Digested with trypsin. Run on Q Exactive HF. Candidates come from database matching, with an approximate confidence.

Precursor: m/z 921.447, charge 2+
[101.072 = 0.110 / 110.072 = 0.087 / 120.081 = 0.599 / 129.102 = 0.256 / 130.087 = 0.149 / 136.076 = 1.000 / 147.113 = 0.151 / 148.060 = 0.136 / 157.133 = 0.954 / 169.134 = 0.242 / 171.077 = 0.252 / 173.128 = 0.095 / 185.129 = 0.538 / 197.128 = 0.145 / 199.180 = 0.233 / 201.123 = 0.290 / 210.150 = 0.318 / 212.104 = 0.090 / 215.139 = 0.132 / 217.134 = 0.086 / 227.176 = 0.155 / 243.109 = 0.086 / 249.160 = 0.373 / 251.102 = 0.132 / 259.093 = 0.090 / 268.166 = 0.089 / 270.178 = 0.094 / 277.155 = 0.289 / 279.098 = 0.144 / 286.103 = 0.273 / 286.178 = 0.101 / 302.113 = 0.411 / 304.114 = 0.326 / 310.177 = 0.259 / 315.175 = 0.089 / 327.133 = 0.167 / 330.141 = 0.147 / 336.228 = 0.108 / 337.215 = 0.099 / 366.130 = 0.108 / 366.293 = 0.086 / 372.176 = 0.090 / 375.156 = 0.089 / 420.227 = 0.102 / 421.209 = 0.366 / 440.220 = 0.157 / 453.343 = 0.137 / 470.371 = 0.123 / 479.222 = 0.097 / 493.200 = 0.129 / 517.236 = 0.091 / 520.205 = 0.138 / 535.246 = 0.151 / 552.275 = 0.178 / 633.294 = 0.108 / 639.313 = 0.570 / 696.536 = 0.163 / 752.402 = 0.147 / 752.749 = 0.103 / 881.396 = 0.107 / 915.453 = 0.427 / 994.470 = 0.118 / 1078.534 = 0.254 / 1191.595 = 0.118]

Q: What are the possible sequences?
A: ALTSDYLYYISNQYK
Match confidence: 99%

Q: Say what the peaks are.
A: y1 (147.11) | y2 (310.18) | y4 (552.28) | y5 (639.31) | y6 (752.40) | y7 (915.45) | y8 (1078.53) | y9 (1191.60) | b2 (185.13) | b3 (286.18) | y1-H2O (129.10) | y1-NH3 (130.09) | y3-H2O (420.23) | y3-NH3 (421.21) | y4-NH3 (535.25) | b3-H2O (268.17) | b6-H2O (633.29) | a2 (157.13) | IS-CO internal (173.13) | LT-H2O internal (197.13) | IS internal (201.12) | LT internal (215.14) | NQ internal (243.11) | YL-CO internal (249.16) | DY-CO internal (251.10) | YL internal (277.16) | DY internal (279.10) | TSD-H2O internal (286.10) | TSD internal (304.11) | YY internal (327.13) | SNQ internal (330.14) | SDY internal (366.13) | YLY internal (440.22) | imm. Q (101.07) | imm. Y (136.08)